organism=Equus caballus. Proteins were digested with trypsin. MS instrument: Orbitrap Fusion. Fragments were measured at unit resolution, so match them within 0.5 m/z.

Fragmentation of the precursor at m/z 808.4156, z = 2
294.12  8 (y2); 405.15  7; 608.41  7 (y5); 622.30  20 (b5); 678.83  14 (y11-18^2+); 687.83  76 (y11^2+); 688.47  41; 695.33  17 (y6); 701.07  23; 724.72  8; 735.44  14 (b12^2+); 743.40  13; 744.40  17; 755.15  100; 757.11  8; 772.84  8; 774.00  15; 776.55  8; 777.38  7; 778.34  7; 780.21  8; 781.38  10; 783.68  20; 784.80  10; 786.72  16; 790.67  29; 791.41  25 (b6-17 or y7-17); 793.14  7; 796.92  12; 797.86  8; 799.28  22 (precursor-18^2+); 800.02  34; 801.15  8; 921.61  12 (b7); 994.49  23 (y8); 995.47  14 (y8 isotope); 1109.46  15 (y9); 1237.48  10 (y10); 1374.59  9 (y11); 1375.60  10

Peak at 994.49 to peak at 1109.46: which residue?
A gap of 114.97 fits aspartate (D), residue mass 115.03.

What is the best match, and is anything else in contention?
{"IQHQDWLSGKEFK": 0.99}

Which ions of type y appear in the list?
y2, y5, y6, y8, y9, y10 and y11.

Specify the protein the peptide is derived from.
Immunoglobulin gamma 1 heavy chain constant region (IGHC1, Q95M34), residues 196 to 208; the same sequence is also encoded elsewhere (other genes: 1).

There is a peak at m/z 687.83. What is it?
Ion: y11^2+. m/z: 687.83. Corresponds to the last 11 residues (HQDWLSGKEFK), charge 2+.